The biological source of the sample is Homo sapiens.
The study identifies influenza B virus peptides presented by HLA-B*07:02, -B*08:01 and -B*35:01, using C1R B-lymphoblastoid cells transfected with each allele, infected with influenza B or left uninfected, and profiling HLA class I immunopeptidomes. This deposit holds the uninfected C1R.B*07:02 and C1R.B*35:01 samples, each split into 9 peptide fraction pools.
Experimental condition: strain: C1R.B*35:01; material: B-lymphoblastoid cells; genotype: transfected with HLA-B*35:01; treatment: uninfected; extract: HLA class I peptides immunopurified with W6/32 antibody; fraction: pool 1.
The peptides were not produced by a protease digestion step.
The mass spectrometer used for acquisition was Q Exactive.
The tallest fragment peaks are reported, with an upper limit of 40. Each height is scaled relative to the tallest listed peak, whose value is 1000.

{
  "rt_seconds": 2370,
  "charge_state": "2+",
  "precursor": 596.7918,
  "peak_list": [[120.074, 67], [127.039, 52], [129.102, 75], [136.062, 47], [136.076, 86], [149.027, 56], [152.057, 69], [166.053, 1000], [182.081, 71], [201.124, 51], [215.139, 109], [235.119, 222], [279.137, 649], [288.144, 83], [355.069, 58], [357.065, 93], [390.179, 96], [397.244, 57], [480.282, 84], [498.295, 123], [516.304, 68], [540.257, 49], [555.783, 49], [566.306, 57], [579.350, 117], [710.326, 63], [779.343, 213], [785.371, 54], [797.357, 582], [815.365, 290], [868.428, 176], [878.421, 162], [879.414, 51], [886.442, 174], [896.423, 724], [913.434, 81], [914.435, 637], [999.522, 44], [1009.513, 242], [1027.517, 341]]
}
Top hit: HPASFTSSVIM(ox) [99%]
Modifications: oxidation on M11
Theoretical neutral mass: 1191.5594 Da
Error: +8.1 ppm
Explained intensity: 71%
Observed mass: 1191.569 Da
Order not fixed by the main ion series: H1-P2, A3-F5, T6-S8
Peak annotations: y1 (166.053), y2-CH4SO (215.139), b2 (235.119), y2 (279.137), b3-H2O (288.144), b5 (540.257), b7-H2O (710.326), b8-H2O (797.357), b8 (815.365), a9 (886.442), b9-H2O (896.423), b9 (914.435), a10 (999.522), b10-H2O (1009.513), b10 (1027.517)